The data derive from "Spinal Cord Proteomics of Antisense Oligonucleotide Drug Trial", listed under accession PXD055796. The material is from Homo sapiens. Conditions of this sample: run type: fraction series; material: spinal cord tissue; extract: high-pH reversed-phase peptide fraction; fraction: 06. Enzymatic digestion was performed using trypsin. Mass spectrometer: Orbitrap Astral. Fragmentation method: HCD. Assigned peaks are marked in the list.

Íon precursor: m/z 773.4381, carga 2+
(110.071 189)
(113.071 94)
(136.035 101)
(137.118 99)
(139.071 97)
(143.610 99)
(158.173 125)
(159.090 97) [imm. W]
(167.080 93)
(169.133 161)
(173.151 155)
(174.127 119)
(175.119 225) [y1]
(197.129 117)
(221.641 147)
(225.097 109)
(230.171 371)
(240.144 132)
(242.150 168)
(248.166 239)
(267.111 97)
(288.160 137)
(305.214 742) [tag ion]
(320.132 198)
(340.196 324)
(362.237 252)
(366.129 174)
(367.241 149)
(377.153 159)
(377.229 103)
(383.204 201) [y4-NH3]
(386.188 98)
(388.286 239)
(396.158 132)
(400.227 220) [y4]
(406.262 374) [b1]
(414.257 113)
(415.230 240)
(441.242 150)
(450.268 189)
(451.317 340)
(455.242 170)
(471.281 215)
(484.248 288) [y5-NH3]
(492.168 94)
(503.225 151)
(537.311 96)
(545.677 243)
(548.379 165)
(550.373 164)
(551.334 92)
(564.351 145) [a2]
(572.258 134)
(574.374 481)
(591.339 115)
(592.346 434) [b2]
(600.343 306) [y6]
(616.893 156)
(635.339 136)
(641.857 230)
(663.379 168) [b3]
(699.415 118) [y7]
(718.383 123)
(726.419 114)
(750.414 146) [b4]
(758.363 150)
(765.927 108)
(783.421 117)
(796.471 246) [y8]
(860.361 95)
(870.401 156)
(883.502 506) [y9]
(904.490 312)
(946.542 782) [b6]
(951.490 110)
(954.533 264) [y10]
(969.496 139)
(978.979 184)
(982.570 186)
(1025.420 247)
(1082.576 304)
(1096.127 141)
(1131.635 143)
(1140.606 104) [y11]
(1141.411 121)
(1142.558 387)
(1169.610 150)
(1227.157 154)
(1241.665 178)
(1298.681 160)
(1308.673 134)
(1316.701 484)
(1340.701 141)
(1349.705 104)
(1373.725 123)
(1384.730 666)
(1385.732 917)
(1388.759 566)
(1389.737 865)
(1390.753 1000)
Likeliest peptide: (+304.21)-TWASPVVTPGAR
Posterior probability: 99%
Other contenders: none in contention
Molecular formula: C64[13C]7H113N17[15N]2O19
Theoretical neutral mass: 1544.8636 Da
Intensity explained: 24%
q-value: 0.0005
Order not fixed by the main ion series: V7-T8, P9-A11